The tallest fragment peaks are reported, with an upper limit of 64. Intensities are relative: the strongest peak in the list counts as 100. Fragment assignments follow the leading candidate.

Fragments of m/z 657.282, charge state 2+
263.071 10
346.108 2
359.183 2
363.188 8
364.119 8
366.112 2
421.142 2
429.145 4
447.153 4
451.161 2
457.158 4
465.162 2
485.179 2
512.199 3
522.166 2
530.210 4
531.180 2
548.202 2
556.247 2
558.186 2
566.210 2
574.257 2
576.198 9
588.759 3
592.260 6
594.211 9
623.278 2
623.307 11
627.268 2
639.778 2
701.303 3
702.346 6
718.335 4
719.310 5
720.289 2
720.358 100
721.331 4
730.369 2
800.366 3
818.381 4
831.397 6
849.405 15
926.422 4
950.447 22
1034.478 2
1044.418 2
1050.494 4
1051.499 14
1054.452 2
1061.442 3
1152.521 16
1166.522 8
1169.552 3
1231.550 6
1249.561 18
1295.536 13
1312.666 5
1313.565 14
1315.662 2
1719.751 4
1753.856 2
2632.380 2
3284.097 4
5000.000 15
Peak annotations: 363.188 y3 +SEK; 623.307 y5 +PY; 720.358 y6 +P; 849.405 y7 +E; 950.447 y8 +T; 1051.499 y9 +T; 1166.522 y10 +D; 263.071 b2 +M(ox)D; 364.119 b3 +T; 465.162 b4 +T; 594.211 b5 +E; 702.346 y6-H2O; 831.397 y7-H2O; 1034.478 y9-NH3; 346.108 b3-H2O; 447.153 b4-H2O; 530.210 b5-CH4SO; 576.198 b5-H2O; 627.268 b6-CH4SO; 1313.565 parent; 574.257 int(PPYSE)
Best hit: M(ox)DTTEPPYSEK - secure
PTMs: oxidation on M1
Molecular formula: C55H84N12O23S
Intensity explained: 59%
Cleavages seen: 7 of 10
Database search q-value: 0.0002
Residues the ladder does not order: P7-Y8, S9-K11

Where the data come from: The sample was prepared from Adineta vaga. Conditions of this sample: material: whole animal soluble protein extract. Proteolysis: trypsin. The instrument used was timsTOF Pro.